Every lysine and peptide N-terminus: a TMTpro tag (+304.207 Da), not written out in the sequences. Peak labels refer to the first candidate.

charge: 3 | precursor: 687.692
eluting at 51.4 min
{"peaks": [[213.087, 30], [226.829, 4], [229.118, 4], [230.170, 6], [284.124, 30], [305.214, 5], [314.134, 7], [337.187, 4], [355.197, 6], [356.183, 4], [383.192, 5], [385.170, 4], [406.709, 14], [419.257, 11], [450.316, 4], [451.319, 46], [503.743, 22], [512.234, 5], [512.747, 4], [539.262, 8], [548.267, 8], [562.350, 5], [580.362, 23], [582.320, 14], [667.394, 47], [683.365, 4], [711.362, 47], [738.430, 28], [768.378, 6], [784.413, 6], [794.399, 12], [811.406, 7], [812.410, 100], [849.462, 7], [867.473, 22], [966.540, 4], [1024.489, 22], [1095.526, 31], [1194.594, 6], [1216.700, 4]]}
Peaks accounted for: [(213.087, "internal-PD"), (229.118, "internal-VE"), (284.124, "internal-PDA"), (305.214, "intact tag"), (314.134, "internal-TPD"), (383.192, "internal-PDAV"), (385.170, "internal-TPDA"), (419.257, "b1"), (451.319, "y1"), (512.234, "internal-PDAVE"), (562.350, "y2-H2O"), (580.362, "y2"), (582.320, "b2"), (667.394, "y3"), (683.365, "a3"), (711.362, "b3"), (738.430, "y4"), (784.413, "a4"), (794.399, "b4-H2O"), (812.410, "b4"), (849.462, "y5-H2O"), (867.473, "y5"), (966.540, "y6"), (1024.489, "b6"), (1095.526, "b7"), (1194.594, "b8")]
Call: NYETPDAVEASQ[+0.9840]K
Match confidence: secure, 99%
PTMs: deamidation on Q12; Molecular formula: C77[13C]14H143N17[15N]4O32; Matched intensity: 84%; Cleavages seen: 11 of 12; Order not fixed by the main ion series: P5-D6

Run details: The proteins underwent trypsin digestion. Instrument for these spectra: Orbitrap Fusion Lumos.